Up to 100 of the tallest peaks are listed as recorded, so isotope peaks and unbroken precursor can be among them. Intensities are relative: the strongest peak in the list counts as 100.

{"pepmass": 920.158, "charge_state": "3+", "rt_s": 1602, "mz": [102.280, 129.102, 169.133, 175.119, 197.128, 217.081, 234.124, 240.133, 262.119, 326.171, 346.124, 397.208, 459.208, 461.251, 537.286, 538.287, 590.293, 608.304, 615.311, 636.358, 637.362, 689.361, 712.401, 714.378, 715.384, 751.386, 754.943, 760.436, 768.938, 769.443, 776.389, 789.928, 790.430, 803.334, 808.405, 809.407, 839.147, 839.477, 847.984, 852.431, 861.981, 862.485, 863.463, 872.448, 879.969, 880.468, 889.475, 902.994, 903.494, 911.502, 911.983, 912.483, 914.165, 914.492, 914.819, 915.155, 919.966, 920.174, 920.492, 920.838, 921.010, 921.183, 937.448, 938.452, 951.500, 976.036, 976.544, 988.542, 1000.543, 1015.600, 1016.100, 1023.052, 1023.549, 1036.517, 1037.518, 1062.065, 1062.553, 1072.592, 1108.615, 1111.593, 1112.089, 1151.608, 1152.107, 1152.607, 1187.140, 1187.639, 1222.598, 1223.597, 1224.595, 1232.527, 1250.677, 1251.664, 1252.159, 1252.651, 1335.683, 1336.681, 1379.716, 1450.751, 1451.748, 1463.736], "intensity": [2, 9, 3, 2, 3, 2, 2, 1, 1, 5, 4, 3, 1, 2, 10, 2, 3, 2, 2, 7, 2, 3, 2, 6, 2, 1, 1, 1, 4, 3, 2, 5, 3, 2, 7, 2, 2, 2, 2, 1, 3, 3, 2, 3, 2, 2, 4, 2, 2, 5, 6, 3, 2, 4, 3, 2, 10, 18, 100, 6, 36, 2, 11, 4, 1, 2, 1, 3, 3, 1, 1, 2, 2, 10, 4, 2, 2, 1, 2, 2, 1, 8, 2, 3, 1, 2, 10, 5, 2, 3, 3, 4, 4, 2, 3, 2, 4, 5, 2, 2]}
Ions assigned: 175.119: y1 +R, 537.286: y4 +PHQ, 636.358: y5 +V, 751.386: y6 +D, 808.405: y7 +G, 937.448: y8 +E, 1036.517: y9 +V, 1222.598: y10 +W, 1335.683: y11 +L, 1463.736: y12 +Q, 879.969: y15 2+ +PVV, 1023.052: y18 2+ +GTK, 1072.592: y19 2+ +V, 1151.608: y21 2+ +SA, 1187.140: y22 2+ +A, 1251.664: y23 2+ +E, 615.311: b6, 714.378: b7 +V, 872.448: b9 +GT, 1000.543: b10 +K, 712.401: b14 2+, 768.938: b15 2+ +L, 861.981: b16 2+ +W, 976.036: b18 2+ +VE, 1062.065: b20 2+ +GD, 1111.593: b21 2+ +V, 240.133: b2-NH3, 760.436: b15-NH3 2+, 902.994: b17-NH3 2+, 914.165: parent-H2O 3+, 914.492: parent-NH3 3+, 169.133: int(PV-CO), 197.128: int(PV), 538.287: y4 isotope, 637.362: y5 isotope, 715.384: b7 isotope, 769.443: b15 2+ isotope, 809.407: y7 isotope, 862.485: b16 2+ isotope, 880.468: y15 2+ isotope, 903.494: b17-NH3 2+ isotope, 914.819: parent-NH3 3+ isotope, 915.155: parent-NH3 3+ 2nd isotope, 938.452: y8 isotope, 976.544: b18 2+ isotope, 1023.549: y18 2+ isotope, 1037.518: y9 isotope, 1112.089: b21 2+ isotope, 1152.107: y21 2+ isotope, 1152.607: y21 2+ 2nd isotope, 1187.639: y22 2+ isotope, 1223.597: y10 isotope, 1224.595: y10 2nd isotope, 1252.159: y23 2+ isotope, 1252.651: y23 2+ 2nd isotope, 1336.681: y11 isotope
Peptide call: KQEASAVGTKPVVQLWVEGDVPHQR (near certain, 99%)
Matched intensity: 40%
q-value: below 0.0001
From protein: Biopolymer transport protein ExbD/TolR (Amuc_0546, B2UP14)
Taxon: Akkermansia muciniphila
Further peaks fit a co-eluting peptide: NFKAEVYVLTKEEGGR, 2+, precursor 920.48. Ions: 262.119: b2, 461.251: b4, 590.293: b5, 689.361: b6, 776.389: y7, 852.431: b7, 889.475: y8, 951.500: b8, 988.542: y9, 1250.677: y11, 1379.716: y12, 1450.751: y13

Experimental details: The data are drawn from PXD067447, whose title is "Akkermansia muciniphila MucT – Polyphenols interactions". The sample comes from Akkermansia muciniphila ATCC BAA-835. Peptides were generated by digestion with trypsin. The instrument in this experiment was Orbitrap Exploris 480; ions were fragmented by HCD.